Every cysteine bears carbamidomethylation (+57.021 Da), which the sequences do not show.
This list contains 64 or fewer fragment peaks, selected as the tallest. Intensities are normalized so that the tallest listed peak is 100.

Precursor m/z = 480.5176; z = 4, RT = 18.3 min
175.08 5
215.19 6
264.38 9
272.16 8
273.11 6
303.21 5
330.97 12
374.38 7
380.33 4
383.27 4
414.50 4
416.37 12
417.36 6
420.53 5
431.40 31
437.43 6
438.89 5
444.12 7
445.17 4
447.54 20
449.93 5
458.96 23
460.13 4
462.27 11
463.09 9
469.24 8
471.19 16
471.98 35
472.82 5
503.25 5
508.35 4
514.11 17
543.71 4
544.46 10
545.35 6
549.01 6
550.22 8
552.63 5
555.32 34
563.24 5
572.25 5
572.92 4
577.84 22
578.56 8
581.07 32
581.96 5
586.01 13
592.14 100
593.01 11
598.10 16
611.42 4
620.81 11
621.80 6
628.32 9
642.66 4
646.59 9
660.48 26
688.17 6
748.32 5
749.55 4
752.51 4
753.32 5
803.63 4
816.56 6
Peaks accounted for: b5 471.98; y17^3+ 555.32; b13^2+ 581.07; y12^3+ 431.40; y5 660.48; y11^2+ 577.84; b10^2+ 447.54; y9^2+ 514.11; y3 416.37; y5^2+ or b11^3+ 330.97; y12^2+ 646.59; b7 628.32; y7 816.56; b5 isotope 472.82; y1 175.08; y2 303.21; y16^2+ 803.63
Putative peptide: KQGTGGVHGAPLGVDEIKR
Confidence in the match: 0.99
Modified residues: none
Chemical formula: C82H139N27O26
Calculated mass: 1918.0385 Da
Explained intensity: 40%
Bonds covered: 12 of 18
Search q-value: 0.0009
Order not fixed by the main ion series: K1-Q2, T4-G5, G6-V7, G9-A10, P11-L12, D15-E16

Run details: Sample details: organism: Thraustochytrium sp; strain: ATCC 26185; material: cells; treatment: NaCl 0 g/L. The proteins were cleaved with trypsin. Note that fragmentation was by CID. The fragment scans are low resolution (about ±0.5 m/z).